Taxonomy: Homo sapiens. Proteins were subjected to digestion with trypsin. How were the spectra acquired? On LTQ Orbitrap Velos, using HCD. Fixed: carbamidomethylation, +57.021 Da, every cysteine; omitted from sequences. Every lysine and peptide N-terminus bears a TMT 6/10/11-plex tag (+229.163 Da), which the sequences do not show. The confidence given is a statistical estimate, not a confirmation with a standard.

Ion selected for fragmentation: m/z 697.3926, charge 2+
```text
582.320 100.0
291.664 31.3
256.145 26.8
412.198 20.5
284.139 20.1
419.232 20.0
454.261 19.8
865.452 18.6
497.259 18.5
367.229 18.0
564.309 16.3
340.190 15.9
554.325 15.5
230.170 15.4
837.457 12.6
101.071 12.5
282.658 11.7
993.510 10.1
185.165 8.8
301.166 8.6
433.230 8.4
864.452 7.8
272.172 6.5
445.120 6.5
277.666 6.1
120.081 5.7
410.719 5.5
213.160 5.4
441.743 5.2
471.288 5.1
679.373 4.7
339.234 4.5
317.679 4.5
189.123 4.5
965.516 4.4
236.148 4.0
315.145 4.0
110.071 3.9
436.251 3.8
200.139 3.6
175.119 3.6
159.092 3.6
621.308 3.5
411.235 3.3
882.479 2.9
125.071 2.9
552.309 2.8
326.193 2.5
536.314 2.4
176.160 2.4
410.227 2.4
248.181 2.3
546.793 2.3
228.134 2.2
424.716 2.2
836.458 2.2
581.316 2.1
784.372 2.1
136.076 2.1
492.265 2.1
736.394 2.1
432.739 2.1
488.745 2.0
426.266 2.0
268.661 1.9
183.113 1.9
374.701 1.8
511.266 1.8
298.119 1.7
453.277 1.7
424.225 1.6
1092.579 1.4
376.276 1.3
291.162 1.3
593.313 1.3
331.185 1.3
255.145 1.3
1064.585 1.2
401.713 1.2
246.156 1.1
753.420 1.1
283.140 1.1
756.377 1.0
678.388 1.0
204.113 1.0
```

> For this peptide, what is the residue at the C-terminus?
Alanine, i.e. A.

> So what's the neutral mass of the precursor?
The m/z less the proton mass (1.00728), all multiplied by 2, is 1392.771 Da.

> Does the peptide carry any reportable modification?
None to report.

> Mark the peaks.
y2 = 189.123, b1 = 367.229, b2 = 454.261, b3 = 582.320, b4 = 679.373, b5 = 865.452, b5++ = 433.230, b6 = 993.510, b6++ = 497.259, b7 = 1092.579, b7++ = 546.793, b2-H2O = 436.251, b3-H2O = 564.309, b5-H2O++ = 424.225, b5-NH3++ = 424.716, b6-NH3++ = 488.745, a1 = 339.234, a2 = 426.266, a3 = 554.325, a5 = 837.457, a6 = 965.516, a7 = 1064.585, VL-CO internal = 185.165, QV-CO internal = 200.139, VL internal = 213.160, QV internal = 228.134, PW-CO internal = 256.145, PW internal = 284.139, WQ internal = 315.145, QPW internal = 412.198, PWQV internal = 511.266, Imm-Q = 101.071, Imm-H = 110.071, Imm-W = 159.092, cleaved tag = 230.170

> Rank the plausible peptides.
HSQPWQVLVA - secure

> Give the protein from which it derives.
Prostate-specific antigen (KLK3, P07288), residues 34 to 43.

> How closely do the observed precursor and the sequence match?
The error is -0.7 ppm relative to the theoretical m/z of 697.3931.

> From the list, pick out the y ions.
y2.

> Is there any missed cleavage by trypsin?
None present.